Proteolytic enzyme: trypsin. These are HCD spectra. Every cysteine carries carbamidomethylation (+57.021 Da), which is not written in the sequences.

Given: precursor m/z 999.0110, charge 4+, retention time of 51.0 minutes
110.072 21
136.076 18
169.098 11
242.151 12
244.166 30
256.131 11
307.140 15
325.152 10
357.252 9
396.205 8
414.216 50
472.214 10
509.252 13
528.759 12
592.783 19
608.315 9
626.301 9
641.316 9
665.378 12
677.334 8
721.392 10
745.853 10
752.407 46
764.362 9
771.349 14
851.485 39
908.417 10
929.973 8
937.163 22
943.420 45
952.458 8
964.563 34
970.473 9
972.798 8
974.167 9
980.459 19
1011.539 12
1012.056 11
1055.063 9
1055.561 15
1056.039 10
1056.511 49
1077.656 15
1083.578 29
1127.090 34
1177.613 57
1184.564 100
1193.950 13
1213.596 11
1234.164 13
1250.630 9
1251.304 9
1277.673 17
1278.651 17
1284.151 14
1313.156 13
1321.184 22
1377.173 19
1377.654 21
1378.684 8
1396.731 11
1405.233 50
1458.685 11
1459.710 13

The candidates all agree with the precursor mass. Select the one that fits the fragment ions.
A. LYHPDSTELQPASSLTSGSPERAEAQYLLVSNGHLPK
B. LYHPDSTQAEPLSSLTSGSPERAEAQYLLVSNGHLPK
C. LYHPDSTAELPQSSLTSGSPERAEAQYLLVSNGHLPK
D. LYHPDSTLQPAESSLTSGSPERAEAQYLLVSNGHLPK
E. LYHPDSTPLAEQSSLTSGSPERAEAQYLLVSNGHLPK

A

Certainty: very high, 99%
Peak assignments: 244.166 -> y2 | 357.252 -> y3 | 665.378 -> y6 | 752.407 -> y7 | 851.485 -> y8 | 964.563 -> y9 | 1077.656 -> y10 | 1011.539 -> y18++ | 1055.063 -> y19++ | 1083.578 -> y20++ | 1127.090 -> y21++ | 1177.613 -> y22++ | 1234.164 -> y23++ | 1277.673 -> y24++ | 1321.184 -> y25++ | 1405.233 -> y27++ | 937.163 -> y27+++ | 1193.950 -> y34+++ | 929.973 -> y35++++ | 414.216 -> b3 | 626.301 -> b5 | 943.420 -> b8 | 472.214 -> b8++ | 1056.511 -> b9 | 528.759 -> b9++ | 1184.564 -> b10 | 592.783 -> b10++ | 641.316 -> b11++ | 1313.156 -> b25++ | 1377.173 -> b26++ | 1458.685 -> b27++ | 972.798 -> b27+++ | 1250.630 -> b35+++ | 1396.731 -> y27-NH3++ | 396.205 -> b3-H2O | 169.098 -> internal-PA | 242.151 -> internal-LQ | 256.131 -> internal-PAS | 110.072 -> imm(H) | 136.076 -> imm(Y) | 1055.561 -> y19++ M+1